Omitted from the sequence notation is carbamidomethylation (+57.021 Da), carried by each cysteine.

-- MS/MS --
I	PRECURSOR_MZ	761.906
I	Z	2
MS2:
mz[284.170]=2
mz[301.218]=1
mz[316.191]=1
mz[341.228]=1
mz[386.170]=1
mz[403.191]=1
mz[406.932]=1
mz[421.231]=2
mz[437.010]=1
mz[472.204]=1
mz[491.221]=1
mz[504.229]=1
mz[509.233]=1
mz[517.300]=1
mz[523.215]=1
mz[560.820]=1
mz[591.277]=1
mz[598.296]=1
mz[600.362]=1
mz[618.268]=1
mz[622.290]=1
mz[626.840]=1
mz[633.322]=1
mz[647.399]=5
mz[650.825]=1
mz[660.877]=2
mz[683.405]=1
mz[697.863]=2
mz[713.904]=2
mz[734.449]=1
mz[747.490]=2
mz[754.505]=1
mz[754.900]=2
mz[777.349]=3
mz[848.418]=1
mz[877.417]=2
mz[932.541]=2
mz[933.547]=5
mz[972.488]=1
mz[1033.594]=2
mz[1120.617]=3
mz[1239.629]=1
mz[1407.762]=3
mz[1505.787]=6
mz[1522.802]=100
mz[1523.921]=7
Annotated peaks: 284.170 [y2 +HK], 421.231 [y3 +H], 647.399 [y5 +IL], 932.541 [y7 +WV], 1033.594 [y8 +T], 517.300 [y8++], 1120.617 [y9 +S], 560.820 [y9++], 660.877 [y10++ +K(+72.02)], 1407.762 [y11 +S], 777.349 [b6], 1239.629 [b10], 472.204 [b4-H2O], 1522.802 [parent]
Best hit: DSK(+72.02)STWVILHHK
Posterior probability: 0.75
Measured neutral mass: 1521.797 Da

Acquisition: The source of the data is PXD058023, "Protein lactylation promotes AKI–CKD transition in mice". Sampled organism(s): Mus musculus. Recorded for this sample: material: kidney. Enzyme used for proteolysis: trypsin. Run on timsTOF Pro. The software merged each recognised isotope cluster into one peak at charge 1.